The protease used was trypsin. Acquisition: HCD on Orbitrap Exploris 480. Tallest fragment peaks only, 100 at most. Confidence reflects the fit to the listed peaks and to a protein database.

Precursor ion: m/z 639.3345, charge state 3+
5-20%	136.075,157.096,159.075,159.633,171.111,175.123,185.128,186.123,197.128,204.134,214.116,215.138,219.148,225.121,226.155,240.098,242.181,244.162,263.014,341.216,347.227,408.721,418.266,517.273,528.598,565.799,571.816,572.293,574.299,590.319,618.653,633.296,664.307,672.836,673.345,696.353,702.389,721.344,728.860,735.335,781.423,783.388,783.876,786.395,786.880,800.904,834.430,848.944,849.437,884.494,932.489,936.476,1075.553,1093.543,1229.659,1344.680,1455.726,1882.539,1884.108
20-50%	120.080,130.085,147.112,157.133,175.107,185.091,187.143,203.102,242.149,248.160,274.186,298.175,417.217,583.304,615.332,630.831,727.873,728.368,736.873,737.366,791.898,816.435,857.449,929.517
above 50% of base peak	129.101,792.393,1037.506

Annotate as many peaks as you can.
| m/z | ion |
|---|---|
| 120.08 | immonium F |
| 129.10 | y1-H2O |
| 130.09 | y1-NH3 |
| 147.11 | y1 |
| 171.11 | internal-AV |
| 175.11 | a2 |
| 185.09 | b2-H2O |
| 186.12 | internal-NV-CO |
| 187.14 | internal-TL-CO |
| 197.13 | internal-TL-H2O |
| 203.10 | b2 |
| 214.12 | internal-NV |
| 215.14 | internal-TL |
| 242.15 | internal-LQ |
| 248.16 | y2 |
| 298.18 | b3-H2O |
| 347.23 | y3 |
| 408.72 | y7(2+) |
| 418.27 | y4 |
| 571.82 | y10(2+) |
| 615.33 | y11(2+) |
| 702.39 | y6 |
| 727.87 | y13-H2O(2+) |
| 728.37 | y13-NH3(2+) |
| 736.87 | y13(2+) |
| 791.90 | y14-H2O(2+) |
| 792.39 | y14-NH3(2+) |
| 800.90 | y14(2+) |
| 816.44 | y7 |
| 857.45 | y15(2+) |
| 929.52 | y8 |
| 1229.66 | y11 |
| 1344.68 | y12 |
| 1455.73 | y13-NH3 |

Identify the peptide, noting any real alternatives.
- TTLQQDSNVINHFAVTK - 99%

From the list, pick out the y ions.
y1, y2, y3, y4, y6, y7, y8, y10, y11, y12, y13, y14 and y15.

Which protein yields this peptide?
Protein TALPID3 (CELE_F26G5.1, H2KYD9), residues 462 to 478.

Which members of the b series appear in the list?
b2.